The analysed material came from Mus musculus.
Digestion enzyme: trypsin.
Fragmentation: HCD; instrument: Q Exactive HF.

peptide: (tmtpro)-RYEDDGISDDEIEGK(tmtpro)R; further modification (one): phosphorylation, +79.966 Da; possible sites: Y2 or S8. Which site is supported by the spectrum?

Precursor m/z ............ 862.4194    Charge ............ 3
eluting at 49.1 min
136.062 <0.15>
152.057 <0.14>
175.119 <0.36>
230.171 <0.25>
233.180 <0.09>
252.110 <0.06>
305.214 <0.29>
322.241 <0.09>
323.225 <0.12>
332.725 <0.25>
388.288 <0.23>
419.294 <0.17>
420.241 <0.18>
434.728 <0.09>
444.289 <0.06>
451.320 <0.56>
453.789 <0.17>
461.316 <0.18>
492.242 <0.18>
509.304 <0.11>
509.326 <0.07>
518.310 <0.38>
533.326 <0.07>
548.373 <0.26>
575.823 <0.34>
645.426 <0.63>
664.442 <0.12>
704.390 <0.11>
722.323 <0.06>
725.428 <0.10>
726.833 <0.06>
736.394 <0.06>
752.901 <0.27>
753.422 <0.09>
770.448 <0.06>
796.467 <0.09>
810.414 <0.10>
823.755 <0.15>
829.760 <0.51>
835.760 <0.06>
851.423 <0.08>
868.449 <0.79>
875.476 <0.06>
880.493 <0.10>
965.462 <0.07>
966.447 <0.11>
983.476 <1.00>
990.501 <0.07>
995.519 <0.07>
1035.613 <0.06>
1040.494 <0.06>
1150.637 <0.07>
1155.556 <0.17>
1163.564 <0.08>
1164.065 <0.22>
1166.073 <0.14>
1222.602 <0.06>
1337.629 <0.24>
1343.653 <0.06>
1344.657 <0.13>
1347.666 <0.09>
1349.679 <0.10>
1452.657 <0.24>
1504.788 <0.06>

Judged by b5²⁺ at 492.242, b4 at 868.449 and b5 at 983.476, the fit is to S8 and not to Y2. The modified site is S8, giving (tmtpro)-RYEDDGIS(ph)DDEIEGK(tmtpro)R.

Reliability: secure
Peak annotations:
mz,ion
175.12,y1
664.44,y3
332.73,y3²⁺
453.79,y5²⁺
1035.61,y6
518.31,y6²⁺
1150.64,y7
575.82,y7²⁺
461.32,b1
753.42,b3
868.45,b4
434.73,b4²⁺
983.48,b5
492.24,b5²⁺
1040.49,b6
509.30,y6-H2O²⁺
1504.79,y11-H3PO4
752.90,y11-H3PO4²⁺
810.41,y12-H3PO4²⁺
736.39,b3-NH3
851.42,b4-NH3
965.46,b5-H2O
966.45,b5-NH3
1222.60,b8-H3PO4
1337.63,b9-H3PO4
1452.66,b10-H3PO4
726.83,b10-H3PO4²⁺
725.43,a3
829.76,precursor-H3PO4³⁺
305.21,tag ion